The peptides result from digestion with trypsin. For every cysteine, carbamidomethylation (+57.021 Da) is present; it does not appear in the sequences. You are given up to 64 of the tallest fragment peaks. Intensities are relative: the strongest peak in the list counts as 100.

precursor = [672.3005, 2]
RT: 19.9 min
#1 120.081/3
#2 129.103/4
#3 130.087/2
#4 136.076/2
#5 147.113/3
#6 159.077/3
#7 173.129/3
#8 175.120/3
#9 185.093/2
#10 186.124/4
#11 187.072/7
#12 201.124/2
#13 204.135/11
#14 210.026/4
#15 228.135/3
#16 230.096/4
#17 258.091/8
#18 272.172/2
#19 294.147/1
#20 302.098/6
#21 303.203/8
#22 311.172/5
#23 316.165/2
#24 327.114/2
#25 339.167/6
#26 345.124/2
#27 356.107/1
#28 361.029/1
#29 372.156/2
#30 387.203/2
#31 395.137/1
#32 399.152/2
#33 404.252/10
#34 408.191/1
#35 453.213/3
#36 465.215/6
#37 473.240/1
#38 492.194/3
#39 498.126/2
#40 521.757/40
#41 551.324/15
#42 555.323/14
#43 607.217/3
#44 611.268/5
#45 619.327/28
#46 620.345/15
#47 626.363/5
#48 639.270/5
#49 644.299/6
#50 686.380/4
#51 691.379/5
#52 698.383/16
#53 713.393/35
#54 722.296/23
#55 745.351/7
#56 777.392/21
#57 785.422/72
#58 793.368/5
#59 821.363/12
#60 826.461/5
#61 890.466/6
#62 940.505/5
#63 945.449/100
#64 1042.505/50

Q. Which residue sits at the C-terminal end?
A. Lysine, written K.

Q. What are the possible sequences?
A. ADDPCSFFTVGK, firm

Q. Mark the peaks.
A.
imm F 120.081
y1-H2O 129.103
y1-NH3 130.087
y1 147.113
a2 159.077
int TV-CO 173.129
y2-H2O 186.124
b2 187.072
int TV 201.124
y2 204.135
int PC-CO 230.096
int PC 258.091
b3 302.098
y3 303.203
int PCS-H2O 327.114
int PCS 345.124
int CSF 395.137
b4 399.152
y4 404.252
int PCSF 492.194
y9^2+ 521.757
y5 551.324
y6 698.383
y7 785.422
y8 945.449
y9 1042.505

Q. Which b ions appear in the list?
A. b2, b3 and b4.